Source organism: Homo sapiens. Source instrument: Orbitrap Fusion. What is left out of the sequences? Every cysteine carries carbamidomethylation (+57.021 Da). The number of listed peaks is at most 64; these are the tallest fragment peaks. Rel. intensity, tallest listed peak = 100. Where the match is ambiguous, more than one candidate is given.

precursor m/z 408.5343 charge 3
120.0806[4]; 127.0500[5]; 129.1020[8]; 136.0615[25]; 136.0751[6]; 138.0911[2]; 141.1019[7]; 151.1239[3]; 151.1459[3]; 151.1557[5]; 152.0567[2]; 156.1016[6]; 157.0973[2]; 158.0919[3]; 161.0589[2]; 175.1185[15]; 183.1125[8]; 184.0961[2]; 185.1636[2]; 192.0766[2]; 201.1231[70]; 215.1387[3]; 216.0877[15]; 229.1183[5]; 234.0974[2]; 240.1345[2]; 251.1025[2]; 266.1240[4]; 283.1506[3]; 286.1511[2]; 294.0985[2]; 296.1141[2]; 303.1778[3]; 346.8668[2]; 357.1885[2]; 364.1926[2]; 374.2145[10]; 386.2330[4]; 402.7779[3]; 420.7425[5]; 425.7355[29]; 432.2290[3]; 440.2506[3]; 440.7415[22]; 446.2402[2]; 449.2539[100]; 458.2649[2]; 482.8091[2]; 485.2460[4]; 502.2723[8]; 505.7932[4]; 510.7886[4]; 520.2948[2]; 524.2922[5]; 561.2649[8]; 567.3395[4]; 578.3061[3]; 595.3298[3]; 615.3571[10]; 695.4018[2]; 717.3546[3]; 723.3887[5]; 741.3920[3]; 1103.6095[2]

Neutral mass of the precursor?
Multiplying (m/z − 1.00728) by 3 gives a neutral mass of 1222.581 Da.

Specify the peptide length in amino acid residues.
The peptide is 10 residues long.

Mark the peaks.
175.1185: y1
303.1778: y2
374.2145: y3
502.2723: y4
615.3571: y5
386.2330: y6 2+
229.1183: b2
158.0919: y1-NH3
357.1885: y3-NH3
485.2460: y4-NH3
420.7425: y7-H3PO4 2+
449.2539: y8-H3PO4 2+
505.7932: y9-H3PO4 2+
296.1141: b5-H2O 2+
201.1231: a2

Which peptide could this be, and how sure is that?
DLGS[+79.9663]RLQAQR (99%)

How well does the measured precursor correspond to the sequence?
The computed m/z is 408.5346; the error is therefore -0.7 ppm.